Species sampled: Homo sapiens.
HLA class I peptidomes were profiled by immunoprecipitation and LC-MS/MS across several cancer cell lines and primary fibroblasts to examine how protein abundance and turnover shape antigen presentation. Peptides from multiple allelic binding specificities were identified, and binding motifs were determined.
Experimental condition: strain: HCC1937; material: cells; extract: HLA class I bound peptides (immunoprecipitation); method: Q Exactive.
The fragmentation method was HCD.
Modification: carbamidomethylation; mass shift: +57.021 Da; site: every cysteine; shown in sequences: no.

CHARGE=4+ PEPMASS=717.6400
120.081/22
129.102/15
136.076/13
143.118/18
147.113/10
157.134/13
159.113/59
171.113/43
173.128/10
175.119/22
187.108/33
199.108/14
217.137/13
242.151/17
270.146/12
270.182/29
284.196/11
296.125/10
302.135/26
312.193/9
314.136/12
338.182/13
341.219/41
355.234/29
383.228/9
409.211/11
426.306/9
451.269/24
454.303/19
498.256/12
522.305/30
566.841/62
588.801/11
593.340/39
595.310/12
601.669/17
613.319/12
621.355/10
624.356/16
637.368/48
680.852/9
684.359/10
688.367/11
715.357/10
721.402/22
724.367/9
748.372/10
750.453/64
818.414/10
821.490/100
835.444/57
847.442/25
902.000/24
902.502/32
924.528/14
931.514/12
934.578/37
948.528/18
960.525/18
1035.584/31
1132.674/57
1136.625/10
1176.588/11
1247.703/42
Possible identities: {"VAVAIPNRPPDAVLTDTTSLNQAALYR selected as M+1": "toss-up, 50%", "VAVAIPN(+0.98)RPPDAVLTDTTSLNQAALYR": "toss-up, 40%"}
Either deamidation, or the instrument picked a heavier isotope.
Species: Homo sapiens
Labelled peaks, assuming the first:
| m/z | ion |
|---|---|
| 136.076 | Y immonium |
| 143.118 | a2 |
| 171.113 | b2 |
| 175.119 | y1 |
| 242.151 | int(AVA) |
| 270.182 | b3 |
| 284.196 | int(VAI) |
| 338.182 | y2 |
| 341.219 | b4 |
| 355.234 | int(AVAI) |
| 426.306 | a5 |
| 451.269 | y3 |
| 454.303 | b5 |
| 522.305 | y4 |
| 593.340 | y5 |
| 721.402 | y6 |
| 818.414 | y7-NH3 |
| 835.444 | y7 |
| 948.528 | y8 |